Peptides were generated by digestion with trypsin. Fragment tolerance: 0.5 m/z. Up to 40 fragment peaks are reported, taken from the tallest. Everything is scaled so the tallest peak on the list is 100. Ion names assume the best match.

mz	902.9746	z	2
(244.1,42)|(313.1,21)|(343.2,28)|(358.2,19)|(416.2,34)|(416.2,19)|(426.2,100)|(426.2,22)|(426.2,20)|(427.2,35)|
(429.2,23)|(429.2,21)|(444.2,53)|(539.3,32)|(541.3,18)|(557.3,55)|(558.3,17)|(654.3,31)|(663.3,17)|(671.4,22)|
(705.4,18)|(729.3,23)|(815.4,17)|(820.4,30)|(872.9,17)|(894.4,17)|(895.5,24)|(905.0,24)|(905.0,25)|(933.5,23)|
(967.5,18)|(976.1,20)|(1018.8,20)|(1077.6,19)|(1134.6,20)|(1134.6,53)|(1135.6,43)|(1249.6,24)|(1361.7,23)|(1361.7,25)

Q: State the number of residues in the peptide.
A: The peptide has 18 residues.

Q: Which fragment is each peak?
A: [(244.1, "y2"), (358.2, "y3"), (429.2, "y4"), (705.4, "y6"), (820.4, "y7"), (933.5, "y8"), (1077.6, "y10"), (1134.6, "y11"), (1361.7, "y13"), (444.2, "b5"), (557.3, "b6"), (671.4, "b7"), (313.1, "b4-H2O"), (426.2, "b5-H2O"), (654.3, "b7-NH3"), (967.5, "b11-H2O"), (416.2, "a5"), (539.3, "b6-H2O or y10++"), (558.3, "b6 iso1"), (1135.6, "y11 iso1")]

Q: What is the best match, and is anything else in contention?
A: TGATILNGGSIDYLANPK (very strong, 99%)

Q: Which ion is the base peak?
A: m/z 426.2 = b5-H2O; the first 5 residues (TGATI), charge 1+ after loss of water.

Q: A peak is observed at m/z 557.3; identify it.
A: m/z 557.3, ion b6, the first 6 residues (TGATIL), charge 1+.

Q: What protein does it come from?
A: Light harvesting chlorophyll a /b binding protein of PSII (LHCPII, Q39725), residues 445 to 462 (shared; other genes: 1).